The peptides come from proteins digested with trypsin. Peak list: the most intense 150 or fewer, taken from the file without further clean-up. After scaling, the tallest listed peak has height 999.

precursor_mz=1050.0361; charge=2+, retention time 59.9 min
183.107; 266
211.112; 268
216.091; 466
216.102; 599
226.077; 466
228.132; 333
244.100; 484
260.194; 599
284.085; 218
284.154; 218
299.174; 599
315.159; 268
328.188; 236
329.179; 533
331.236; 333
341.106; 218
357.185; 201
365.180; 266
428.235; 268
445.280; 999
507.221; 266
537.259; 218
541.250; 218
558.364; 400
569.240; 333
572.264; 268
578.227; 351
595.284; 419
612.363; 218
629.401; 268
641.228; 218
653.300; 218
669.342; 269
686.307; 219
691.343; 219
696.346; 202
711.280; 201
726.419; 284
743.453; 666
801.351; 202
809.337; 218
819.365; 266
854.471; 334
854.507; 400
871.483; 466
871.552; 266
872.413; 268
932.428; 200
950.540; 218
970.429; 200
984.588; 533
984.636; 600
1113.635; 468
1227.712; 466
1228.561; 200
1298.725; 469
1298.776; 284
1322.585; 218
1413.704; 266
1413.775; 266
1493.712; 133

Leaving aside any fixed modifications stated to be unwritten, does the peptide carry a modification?
Nope.

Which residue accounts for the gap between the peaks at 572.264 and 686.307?
For a gap of 114.043, the match is asparagine (N), with residue mass 114.043.

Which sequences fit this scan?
{"TNLNENDANEIQNAINALK": "very high, 99%"}

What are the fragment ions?
216.102 b2, 260.194 y2, 299.174 internal-NAI, 329.179 b3, 331.236 y3, 445.280 y4, 558.364 y5, 572.264 b5, 612.363 y6-NH3, 629.401 y6, 686.307 b6, 726.419 y7-NH3, 743.453 y7, 801.351 b7, 854.471 y8-NH3, 871.483 y8, 984.588 y9, 1113.635 y10, 1228.561 b11, 1298.725 y12

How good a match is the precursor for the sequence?
Calc. m/z 1050.0218, error +13.6 ppm.

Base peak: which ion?
At m/z 445.280 the ion is y4, which denotes the last 4 residues (NALK), charge 1+.

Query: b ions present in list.
b2, b3, b5, b6, b7 and b11.

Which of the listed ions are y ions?
y2, y3, y4, y5, y6, y7, y8, y9, y10 and y12.